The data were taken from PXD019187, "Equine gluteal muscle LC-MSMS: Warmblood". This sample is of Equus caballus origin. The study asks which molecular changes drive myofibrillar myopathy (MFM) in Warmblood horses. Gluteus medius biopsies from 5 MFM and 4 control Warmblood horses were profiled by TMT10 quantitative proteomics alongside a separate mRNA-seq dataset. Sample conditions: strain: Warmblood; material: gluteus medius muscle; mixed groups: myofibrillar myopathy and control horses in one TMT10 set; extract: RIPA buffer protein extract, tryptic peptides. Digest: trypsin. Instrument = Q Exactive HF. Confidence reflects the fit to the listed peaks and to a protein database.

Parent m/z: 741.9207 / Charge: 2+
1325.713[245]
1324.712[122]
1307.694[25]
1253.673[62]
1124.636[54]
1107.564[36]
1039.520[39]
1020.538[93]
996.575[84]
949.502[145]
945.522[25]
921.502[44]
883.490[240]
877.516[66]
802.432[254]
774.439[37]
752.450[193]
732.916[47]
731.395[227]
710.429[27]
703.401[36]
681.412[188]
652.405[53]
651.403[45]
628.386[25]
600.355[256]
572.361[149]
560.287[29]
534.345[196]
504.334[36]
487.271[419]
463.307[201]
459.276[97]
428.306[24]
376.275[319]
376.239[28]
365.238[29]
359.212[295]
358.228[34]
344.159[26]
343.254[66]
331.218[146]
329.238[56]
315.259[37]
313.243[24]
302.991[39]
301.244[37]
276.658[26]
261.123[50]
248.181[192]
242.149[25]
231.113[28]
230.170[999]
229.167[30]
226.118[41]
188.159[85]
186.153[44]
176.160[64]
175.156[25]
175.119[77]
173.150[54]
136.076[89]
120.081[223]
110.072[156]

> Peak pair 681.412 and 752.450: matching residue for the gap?
gap=71.038; residue=alanine (A); residue mass=71.037

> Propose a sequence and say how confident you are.
[TMT6plex]-EQIMAFASK[TMT6plex]
Certainty: secure

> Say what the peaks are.
376.275 -> y1 | 463.307 -> y2 | 534.345 -> y3 | 681.412 -> y4 | 752.450 -> y5 | 883.490 -> y6 | 996.575 -> y7 | 1124.636 -> y8 | 359.212 -> b1 | 487.271 -> b2 | 600.355 -> b3 | 731.395 -> b4 | 802.432 -> b5 | 949.502 -> b6 | 1020.538 -> b7 | 1107.564 -> b8 | 331.218 -> a1 | 459.276 -> a2 | 572.361 -> a3 | 703.401 -> a4 | 774.439 -> a5 | 921.502 -> a6 | 732.916 -> parent-H2O++ | 242.149 -> int. QI | 120.081 -> imm(F) | 230.170 -> whole tag

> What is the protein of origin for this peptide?
Ubiquinone biosynthesis monooxygenase COQ6, mitochondrial (COQ6, F6W424), residues 530 to 538.

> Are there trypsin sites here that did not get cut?
Missed cleavages: none.